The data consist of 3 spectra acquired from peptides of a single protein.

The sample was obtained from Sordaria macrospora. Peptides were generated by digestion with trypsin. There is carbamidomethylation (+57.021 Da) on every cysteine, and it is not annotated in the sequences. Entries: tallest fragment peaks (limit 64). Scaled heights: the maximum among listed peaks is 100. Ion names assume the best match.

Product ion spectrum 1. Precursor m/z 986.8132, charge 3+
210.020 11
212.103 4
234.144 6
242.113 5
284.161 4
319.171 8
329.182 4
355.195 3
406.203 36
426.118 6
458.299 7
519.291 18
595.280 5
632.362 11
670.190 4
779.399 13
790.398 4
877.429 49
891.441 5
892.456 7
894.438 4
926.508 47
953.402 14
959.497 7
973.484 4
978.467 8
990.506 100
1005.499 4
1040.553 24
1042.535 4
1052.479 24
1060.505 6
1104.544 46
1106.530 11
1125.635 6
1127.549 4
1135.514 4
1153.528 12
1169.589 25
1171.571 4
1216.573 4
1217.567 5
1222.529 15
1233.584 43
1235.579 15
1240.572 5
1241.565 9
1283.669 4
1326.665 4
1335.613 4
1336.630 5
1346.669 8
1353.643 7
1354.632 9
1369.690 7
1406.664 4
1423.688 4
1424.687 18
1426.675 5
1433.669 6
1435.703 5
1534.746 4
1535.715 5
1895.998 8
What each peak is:
mz,ion
319.171,y3+ +GSR
406.203,y4+ +S
519.291,y5+ +L
632.362,y6+ +L
779.399,y7+ +M(+15.99)
990.506,y9+ +PN
1104.544,y10+ +N
1233.584,y11+ +E
1346.669,y12+ +L
1534.746,y14+ +TS
595.280,b6+
953.402,b9+ +N(+0.98)GW
1052.479,b10+ +V
1153.528,b11+ +T
1240.572,b12+ +S
1353.643,b13+ +L
1424.687,b14+ +A
926.508,y9-CH4SO+
973.484,y9-NH3+
1169.589,y11-CH4SO+
1216.573,y11-NH3+
894.438,y17-H2O++
1135.514,b11-H2O+
1222.529,b12-H2O+
1335.613,b13-H2O+
1336.630,b13-NH3+
1406.664,b14-H2O+
212.103,internal NP
1217.567,y11-NH3+ M+1
Peptide matches: {"GTLEGHN(+0.98)GWVTSLATSLENPNM(+15.99)LLSGSR": "95%"}

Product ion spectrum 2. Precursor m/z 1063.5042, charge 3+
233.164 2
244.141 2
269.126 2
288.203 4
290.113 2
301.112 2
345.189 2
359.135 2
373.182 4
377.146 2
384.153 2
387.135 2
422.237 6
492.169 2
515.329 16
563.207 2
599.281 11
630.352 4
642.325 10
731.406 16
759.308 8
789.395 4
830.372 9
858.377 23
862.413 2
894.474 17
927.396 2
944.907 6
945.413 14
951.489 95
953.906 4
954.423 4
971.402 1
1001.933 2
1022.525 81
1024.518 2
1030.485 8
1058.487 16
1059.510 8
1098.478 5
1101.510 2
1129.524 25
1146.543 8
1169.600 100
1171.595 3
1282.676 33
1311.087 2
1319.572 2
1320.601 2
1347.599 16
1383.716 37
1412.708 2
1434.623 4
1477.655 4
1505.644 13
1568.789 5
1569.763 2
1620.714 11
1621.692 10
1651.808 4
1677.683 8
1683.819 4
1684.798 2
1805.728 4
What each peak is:
mz,ion
288.203,y2+ +IR
515.329,y4+ +NI
630.352,y5+ +D
731.406,y6+ +T
894.474,y7+ +Y
951.489,y8+ +G
1022.525,y9+ +A
1169.600,y10+ +F
1282.676,y11+ +L
1383.716,y12+ +T
1568.789,y14+ +GQ
1683.819,y15+ +D
1030.485,y18++ +W(+31.99)SA
244.141,b2+ +SR
373.182,b3+ +E
599.281,b5+ +PE
759.308,b6+ +C
858.377,b7+ +V
945.413,b8+ +S
1058.487,b9+ +L
1129.524,b10+ +A
1347.599,b11+ +W(+31.99)
1434.623,b12+ +S
1505.644,b13+ +A
1620.714,b14+ +D
953.906,b17++ +GQT
927.396,b8-H2O+
830.372,b15-H2O++
944.907,b17-H2O++
1001.933,b18-NH3++
345.189,a3+
290.113,internal AW(+31.99)
301.112,internal DGQ
359.135,internal AW(+31.99)S-H2O
377.146,internal AW(+31.99)S
387.135,internal PEC
492.169,internal W(+31.99)SAD
Peptide matches: {"SREPECVSLAW(+31.99)SADGQTLFAGYTDNIIR": "90%"}

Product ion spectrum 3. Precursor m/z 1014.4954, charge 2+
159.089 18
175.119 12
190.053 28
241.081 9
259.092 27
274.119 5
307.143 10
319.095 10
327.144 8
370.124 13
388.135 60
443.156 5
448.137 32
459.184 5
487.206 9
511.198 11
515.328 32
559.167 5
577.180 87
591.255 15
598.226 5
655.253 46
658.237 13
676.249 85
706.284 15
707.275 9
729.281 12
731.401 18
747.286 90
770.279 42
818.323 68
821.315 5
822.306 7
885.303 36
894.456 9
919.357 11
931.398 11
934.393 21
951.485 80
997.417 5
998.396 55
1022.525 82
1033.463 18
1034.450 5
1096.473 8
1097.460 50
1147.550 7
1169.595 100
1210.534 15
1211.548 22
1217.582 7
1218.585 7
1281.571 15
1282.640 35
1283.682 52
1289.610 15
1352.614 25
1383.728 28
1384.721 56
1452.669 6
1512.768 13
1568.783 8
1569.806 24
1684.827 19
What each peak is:
mz,ion
175.119,y1+ +R
515.328,y4+ +NII
731.401,y6+ +TD
894.456,y7+ +Y
951.485,y8+ +G
1022.525,y9+ +A
1169.595,y10+ +F
1383.728,y12+ +TL
1568.783,y14+ +GQ
274.119,b2+ +WS
327.144,b3-H2O+
729.281,b7-NH3+
159.089,imm. W
Peptide matches: {"WSADGQTLFAGYTDNIIR": "99%"}

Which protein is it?
Guanine nucleotide-binding protein subunit beta-like protein (SMACR_07639, A0A8S9A073).

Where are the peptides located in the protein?
GTLEGHNGWVTSLATSLENPNMLLSGSR (9-36), SREPECVSLAWSADGQTLFAGYTDNIIR (281-308), WSADGQTLFAGYTDNIIR (291-308).

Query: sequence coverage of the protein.
The protein has 316 residues and they cover 56 of them (18%).